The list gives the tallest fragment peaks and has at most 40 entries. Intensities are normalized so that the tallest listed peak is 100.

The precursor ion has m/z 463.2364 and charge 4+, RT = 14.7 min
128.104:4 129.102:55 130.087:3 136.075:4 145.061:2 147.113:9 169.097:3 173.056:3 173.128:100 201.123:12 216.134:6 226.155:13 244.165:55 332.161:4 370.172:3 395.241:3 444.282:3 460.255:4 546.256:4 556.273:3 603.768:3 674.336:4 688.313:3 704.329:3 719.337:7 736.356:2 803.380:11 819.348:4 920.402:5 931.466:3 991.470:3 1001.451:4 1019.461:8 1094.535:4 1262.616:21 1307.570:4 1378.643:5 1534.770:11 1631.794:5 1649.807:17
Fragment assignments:
| m/z | ion |
|---|---|
| 147.113 | y1 +K |
| 244.165 | y2 +P |
| 444.282 | y4 +TV |
| 674.336 | y6 +DD |
| 803.380 | y7 +E |
| 931.466 | y8 +K |
| 1094.535 | y9 +Y |
| 1262.616 | y11 +PA |
| 1534.770 | y14 +GSK |
| 1649.807 | y15 +D |
| 201.123 | b2 +SL |
| 129.102 | y1-H2O |
| 130.087 | y1-NH3 |
| 226.155 | y2-H2O |
| 1631.794 | y15-H2O |
| 173.128 | a2 |
| 145.061 | internal GS |
| 169.097 | internal PA |
| 173.056 | internal DG |
| 216.134 | internal SK |
| 332.161 | internal PAY |
| 460.255 | internal KPAY |
| 704.329 | internal PAYKED |
| 136.075 | immonium Y |
Likeliest peptide: SLDGSKPAYKEDDTVPK
Confidence in the match: very high
PTMs: none; Molecular formula: C80H128N20O30; Bonds covered: 10 of 16; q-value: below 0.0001; Protein match: Glucose-6-phosphate 1-dehydrogenase (SMACR_04606, A0A8S8ZYY3); Residues: 297-313; Organism: Sordaria macrospora; Observed mass: 1848.916 Da; Residues whose order the peaks leave open: S1-L2, G4-K6, P7-A8, T14-V15

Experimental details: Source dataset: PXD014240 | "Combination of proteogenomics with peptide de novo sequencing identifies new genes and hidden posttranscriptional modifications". Organism: Sordaria macrospora. Recorded for this sample: strain: R19027 (wild type); genotype: wild type; genome: PRJNA391581; material: mycelium; time: 7 days; medium: BMM liquid medium; method: trypsin digestion, pH 8. Digestion: trypsin.